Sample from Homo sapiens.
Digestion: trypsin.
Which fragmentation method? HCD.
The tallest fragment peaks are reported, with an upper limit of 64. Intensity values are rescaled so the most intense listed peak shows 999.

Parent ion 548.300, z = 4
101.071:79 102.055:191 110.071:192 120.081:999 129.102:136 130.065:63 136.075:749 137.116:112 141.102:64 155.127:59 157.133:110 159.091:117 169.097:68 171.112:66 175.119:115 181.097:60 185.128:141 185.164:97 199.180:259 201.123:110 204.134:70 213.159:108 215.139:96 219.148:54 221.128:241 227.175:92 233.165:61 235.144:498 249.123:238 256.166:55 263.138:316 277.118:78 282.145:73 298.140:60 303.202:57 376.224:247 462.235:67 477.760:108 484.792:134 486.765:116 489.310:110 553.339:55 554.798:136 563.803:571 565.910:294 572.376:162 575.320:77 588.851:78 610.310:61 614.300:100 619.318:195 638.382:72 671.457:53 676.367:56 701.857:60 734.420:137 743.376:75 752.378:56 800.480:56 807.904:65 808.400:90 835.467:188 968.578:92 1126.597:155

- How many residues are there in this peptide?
  It contains 19 residues.

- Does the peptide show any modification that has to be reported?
  Nope.

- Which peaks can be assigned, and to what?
  y1 +R (175.12), y6 (734.42), y7 +T (835.47), y8^2 +H (486.77), y10 +PG (1126.60), y10^2 (563.80), y12^2 +FE (701.86), y13^2 +T (752.38), y18^3 (676.37), b2 +YV (263.14), b3 +I (376.22), b4 +I (489.31), y8-H2O^2 (477.76), y10-H2O^2 (554.80), y11-H2O^2 (619.32), y13-H2O^2 (743.38), a2 (235.14), int VI-CO (185.16), int II-CO (199.18), int VI (213.16), int TF-CO (221.13), int II (227.18), int TF (249.12), int FE (277.12), immonium E (102.06), immonium H (110.07), immonium F (120.08), immonium Y (136.08)

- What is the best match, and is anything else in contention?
  YVIIPTTFEPGHTGEFLLR, probability 99%